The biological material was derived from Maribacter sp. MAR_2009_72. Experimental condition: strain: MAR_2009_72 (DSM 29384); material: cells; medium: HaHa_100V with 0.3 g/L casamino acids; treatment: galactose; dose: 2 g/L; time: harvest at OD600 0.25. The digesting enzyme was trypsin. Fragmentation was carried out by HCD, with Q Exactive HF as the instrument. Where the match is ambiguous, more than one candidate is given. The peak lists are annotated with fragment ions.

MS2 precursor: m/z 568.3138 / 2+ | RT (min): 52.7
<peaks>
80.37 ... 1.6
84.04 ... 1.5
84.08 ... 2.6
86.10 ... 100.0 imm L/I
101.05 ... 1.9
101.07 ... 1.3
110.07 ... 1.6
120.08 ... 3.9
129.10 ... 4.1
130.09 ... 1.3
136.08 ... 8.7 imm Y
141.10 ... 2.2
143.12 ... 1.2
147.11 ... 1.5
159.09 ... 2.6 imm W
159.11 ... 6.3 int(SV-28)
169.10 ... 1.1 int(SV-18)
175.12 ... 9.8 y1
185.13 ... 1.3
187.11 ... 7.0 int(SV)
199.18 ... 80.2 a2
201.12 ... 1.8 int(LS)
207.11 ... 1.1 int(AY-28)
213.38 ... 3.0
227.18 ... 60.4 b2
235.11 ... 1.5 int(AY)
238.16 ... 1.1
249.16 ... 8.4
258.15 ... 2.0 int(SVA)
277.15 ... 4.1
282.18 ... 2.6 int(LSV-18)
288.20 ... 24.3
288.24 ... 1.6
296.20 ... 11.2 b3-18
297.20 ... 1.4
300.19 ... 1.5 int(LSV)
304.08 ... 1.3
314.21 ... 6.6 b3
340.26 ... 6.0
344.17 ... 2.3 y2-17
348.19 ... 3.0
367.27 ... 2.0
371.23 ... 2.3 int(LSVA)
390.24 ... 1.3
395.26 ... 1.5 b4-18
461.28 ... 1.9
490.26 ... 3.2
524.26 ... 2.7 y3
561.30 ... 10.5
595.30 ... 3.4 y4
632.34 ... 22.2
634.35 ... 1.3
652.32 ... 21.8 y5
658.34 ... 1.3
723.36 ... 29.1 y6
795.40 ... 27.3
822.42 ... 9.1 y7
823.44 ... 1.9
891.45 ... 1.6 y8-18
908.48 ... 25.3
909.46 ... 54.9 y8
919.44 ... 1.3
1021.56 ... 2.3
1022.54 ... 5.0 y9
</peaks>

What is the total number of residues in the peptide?
Its length is 10 residues.

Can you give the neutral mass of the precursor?
1134.613 Da; that is (m/z − 1.00728) times 2.

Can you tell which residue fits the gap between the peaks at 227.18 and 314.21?
Observed difference: 87.03. Matching residue: serine (S). Residue mass: 87.03.

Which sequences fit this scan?
ILSVAGAYWR [90%]

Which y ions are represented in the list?
y1, y3, y4, y5, y6, y7, y8 and y9.

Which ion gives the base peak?
The peak at m/z 86.10 belongs to imm L/I, i.e. the immonium ion of leucine or isoleucine.